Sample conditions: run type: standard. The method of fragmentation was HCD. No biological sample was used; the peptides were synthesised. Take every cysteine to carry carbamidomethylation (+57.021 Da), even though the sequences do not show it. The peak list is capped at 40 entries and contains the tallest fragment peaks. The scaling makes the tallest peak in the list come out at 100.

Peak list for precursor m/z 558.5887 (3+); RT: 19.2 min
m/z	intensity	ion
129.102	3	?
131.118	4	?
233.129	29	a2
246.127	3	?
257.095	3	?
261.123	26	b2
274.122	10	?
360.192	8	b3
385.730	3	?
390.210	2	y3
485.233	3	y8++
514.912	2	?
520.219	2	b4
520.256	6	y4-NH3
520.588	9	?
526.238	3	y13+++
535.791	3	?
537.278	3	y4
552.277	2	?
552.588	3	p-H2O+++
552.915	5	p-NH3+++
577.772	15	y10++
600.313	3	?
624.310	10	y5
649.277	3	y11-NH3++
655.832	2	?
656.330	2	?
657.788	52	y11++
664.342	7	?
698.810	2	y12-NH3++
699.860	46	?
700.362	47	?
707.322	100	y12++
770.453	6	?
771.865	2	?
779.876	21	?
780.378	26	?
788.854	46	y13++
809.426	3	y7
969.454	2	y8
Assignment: PYVCGQCGKSFSQR
Chance of being right: 99%
PTMs: only the fixed ones
Calculated mass: 1672.7450 Da
Share of listed intensity explained: 61%
Order taken from the database: G5-Q6, G8-K9, S12-R14